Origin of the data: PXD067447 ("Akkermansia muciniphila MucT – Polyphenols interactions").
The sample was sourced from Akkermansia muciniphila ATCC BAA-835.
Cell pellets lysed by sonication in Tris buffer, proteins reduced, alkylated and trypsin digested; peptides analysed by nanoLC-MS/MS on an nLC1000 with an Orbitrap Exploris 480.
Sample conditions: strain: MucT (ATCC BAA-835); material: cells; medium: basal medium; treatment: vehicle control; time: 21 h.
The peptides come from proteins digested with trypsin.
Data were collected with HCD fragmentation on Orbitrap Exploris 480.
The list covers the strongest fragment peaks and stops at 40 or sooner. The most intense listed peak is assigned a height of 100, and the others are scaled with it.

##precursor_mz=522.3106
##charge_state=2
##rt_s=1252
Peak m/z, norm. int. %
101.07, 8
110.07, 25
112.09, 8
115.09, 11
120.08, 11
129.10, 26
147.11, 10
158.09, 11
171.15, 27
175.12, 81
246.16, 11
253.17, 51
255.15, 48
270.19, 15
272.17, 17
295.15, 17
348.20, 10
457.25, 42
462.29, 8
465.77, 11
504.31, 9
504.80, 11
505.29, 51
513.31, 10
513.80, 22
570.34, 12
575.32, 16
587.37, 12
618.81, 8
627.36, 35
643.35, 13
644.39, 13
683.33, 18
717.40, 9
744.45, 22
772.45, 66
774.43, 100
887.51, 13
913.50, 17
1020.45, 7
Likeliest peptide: LRFGIGQPR - 99%
Matched intensity: 67%; Taxon: Akkermansia muciniphila; Order taken from the database: none
What each peak is: 175.12 -> y1, 272.17 -> y2, 457.25 -> y4, 570.34 -> y5, 627.36 -> y6, 774.43 -> y7, 465.77 -> y8(2+), 270.19 -> b2, 587.37 -> b5, 644.39 -> b6, 772.45 -> b7, 158.09 -> y1-17, 255.15 -> y2-17, 913.50 -> y8-17, 253.17 -> b2-17, 744.45 -> a7, 513.31 -> p-18(2+), 513.80 -> p-17(2+), 101.07 -> immonium Q, 112.09 -> immonium R-17, 120.08 -> immonium F